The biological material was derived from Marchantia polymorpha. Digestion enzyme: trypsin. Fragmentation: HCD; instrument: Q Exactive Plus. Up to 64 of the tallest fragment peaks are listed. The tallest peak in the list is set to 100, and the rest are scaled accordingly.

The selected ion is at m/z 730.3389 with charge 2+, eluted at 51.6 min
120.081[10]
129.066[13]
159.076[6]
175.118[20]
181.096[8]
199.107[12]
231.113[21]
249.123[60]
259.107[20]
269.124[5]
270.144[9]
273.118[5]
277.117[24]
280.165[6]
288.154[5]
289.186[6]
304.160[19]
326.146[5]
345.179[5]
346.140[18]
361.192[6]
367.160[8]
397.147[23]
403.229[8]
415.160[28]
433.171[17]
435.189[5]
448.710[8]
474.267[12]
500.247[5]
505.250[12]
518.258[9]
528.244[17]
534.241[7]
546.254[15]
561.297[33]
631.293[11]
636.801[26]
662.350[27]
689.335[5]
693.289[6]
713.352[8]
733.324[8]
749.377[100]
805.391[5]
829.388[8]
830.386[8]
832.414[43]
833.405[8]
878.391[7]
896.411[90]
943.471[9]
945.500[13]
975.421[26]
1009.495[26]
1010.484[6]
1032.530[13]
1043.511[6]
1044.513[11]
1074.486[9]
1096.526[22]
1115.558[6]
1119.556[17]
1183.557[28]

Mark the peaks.
175.118 = y1, 304.160 = y2, 403.229 = y3, 474.267 = y4, 561.297 = y5, 662.350 = y6, 749.377 = y7, 896.411 = y8, 448.710 = y8 2+, 1009.495 = y9, 505.250 = y9 2+, 1096.526 = y10, 1183.557 = y11, 277.117 = b2, 832.414 = y8-CH4SO, 945.500 = y9-CH4SO, 1032.530 = y10-CH4SO, 1119.556 = y11-CH4SO, 259.107 = b2-H2O, 346.140 = b3-H2O, 433.171 = b4-H2O, 546.254 = b5-H2O, 693.289 = b6-H2O, 249.123 = a2, 159.076 = internal SA, 270.144 = internal SSL-H2O, 288.154 = internal SSL, 435.189 = internal SSLM[+15.9949], 120.081 = Imm-F

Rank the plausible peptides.
EFSSLM[+15.9949]STSAVER, confident